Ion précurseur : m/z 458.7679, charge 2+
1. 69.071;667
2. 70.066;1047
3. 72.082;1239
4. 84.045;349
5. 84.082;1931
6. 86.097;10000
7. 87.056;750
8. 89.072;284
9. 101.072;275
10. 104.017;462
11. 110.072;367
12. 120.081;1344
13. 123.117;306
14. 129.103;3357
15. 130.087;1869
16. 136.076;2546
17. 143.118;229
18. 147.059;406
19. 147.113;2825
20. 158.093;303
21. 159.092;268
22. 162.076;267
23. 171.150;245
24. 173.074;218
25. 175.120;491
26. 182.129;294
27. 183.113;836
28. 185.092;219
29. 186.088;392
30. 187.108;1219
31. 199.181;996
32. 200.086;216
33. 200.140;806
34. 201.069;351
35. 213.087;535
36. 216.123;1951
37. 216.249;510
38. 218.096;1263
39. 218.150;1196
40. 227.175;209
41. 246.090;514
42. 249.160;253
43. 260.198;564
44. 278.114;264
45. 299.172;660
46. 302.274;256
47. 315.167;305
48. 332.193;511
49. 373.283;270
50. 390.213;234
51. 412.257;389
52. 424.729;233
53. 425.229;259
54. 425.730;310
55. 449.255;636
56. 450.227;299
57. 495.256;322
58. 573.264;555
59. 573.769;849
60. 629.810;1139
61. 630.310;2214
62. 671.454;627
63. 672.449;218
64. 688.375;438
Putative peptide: AC(pam)NALLLK
ID confidence: possible, 45%
Next best: something else - possible, 55%
Neutral mass: 915.521 Da
Identified fragments: 86.097 -> Imm-L/I | 129.103 -> y1-H2O | 147.113 -> y1 | 84.082 -> Imm-K-NH3 | 130.087 -> y1-NH3 | 218.096 -> a2 | 87.056 -> Imm-N | 299.172 -> int(NAL) | 671.454 -> y6 | 260.198 -> y2 | 246.090 -> b2 | 412.257 -> int(NALL) | 373.283 -> y3

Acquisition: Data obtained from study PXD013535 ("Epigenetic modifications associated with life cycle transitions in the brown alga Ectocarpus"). The sample is from Ectocarpus siliculosus. Sample conditions: strain: Ec32; material: histones from isolated nuclei; extract: acid-extracted histones, SDS-PAGE gel band, protease digest. Protease for the digest: trypsin. Instrument = Q Exactive HF-X; fragmentation = HCD.